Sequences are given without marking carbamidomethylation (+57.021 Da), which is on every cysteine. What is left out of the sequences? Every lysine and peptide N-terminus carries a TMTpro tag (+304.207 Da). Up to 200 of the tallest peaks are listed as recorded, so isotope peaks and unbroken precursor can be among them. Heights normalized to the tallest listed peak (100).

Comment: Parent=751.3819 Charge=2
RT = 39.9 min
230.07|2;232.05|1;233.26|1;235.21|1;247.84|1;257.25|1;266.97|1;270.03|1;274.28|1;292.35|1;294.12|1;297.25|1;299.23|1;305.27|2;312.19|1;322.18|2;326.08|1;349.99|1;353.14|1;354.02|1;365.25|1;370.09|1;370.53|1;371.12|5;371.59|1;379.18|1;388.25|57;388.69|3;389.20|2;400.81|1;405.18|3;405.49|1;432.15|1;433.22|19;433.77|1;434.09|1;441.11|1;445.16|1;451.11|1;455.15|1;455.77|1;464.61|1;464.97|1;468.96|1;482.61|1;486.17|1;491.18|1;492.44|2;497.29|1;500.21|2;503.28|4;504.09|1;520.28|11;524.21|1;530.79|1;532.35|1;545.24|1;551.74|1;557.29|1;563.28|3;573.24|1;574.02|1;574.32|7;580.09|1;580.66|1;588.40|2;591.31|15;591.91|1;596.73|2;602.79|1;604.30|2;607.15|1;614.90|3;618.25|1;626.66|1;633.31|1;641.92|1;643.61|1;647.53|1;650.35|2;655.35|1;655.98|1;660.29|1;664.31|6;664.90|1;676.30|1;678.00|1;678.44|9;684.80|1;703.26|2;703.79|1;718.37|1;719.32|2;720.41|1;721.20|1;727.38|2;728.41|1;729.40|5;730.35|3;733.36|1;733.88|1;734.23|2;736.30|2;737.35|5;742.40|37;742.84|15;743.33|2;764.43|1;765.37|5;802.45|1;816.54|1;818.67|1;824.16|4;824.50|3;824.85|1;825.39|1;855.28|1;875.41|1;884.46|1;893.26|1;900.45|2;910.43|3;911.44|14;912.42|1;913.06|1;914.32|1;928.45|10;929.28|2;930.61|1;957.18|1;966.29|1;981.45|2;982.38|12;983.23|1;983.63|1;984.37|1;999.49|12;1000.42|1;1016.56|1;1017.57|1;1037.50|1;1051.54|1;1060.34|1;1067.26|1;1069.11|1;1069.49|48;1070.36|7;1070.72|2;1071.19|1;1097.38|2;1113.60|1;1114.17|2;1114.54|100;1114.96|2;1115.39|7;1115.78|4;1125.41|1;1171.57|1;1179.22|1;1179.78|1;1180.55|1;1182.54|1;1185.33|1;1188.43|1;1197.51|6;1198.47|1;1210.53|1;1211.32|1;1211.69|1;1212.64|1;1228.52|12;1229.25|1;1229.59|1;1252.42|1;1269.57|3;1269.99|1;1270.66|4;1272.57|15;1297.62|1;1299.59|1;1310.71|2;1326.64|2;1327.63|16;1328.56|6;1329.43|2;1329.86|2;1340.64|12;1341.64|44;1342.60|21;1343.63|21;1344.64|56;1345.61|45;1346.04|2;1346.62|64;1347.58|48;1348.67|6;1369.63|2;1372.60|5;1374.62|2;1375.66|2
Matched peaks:
mz,ion
388.25,y3+ +NVR
824.50,y7+
911.44,y8+ +S
982.38,y9+ +A
1069.49,y10+ +S
433.22,b1+ +Q
520.28,b2+ +S
591.31,b3+ +A
678.44,b4+ +S
765.37,b5+ +S
928.45,b6+ +Y
999.49,b7+ +A
1114.54,b8+ +D
1228.52,b9+ +N
1327.63,b10+ +V
371.12,y3-NH3+
910.43,b6-H2O+
405.18,a1+
492.44,a2+
563.28,a3+
742.40,precursor-H2O++
912.42,y8+ M+1
929.28,b6+ M+1
983.23,y9+ M+1
1000.42,b7+ M+1
1070.36,y10+ M+1
1328.56,b10+ M+1
Assignment: QSASSYADNVR (confidence 99%)
Modifications: only the fixed ones; Chemical formula: C56[13C]7H101N17[15N]2O23; Theoretical neutral mass: 1500.7493 Da; Species: Streptomyces formicae; Neutral mass: 1500.749 Da; Order not shown by the fragments: none

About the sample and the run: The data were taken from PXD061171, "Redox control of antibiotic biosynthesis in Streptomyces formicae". The sample was sourced from Streptomyces formicae. Sample details: material: whole-cell biomass; medium: SFM agar; time: 5 days growth. Protease used: trypsin. The instrument in this experiment was Orbitrap Eclipse; ions were fragmented by CID. The fragment scans are low resolution (about ±0.5 m/z).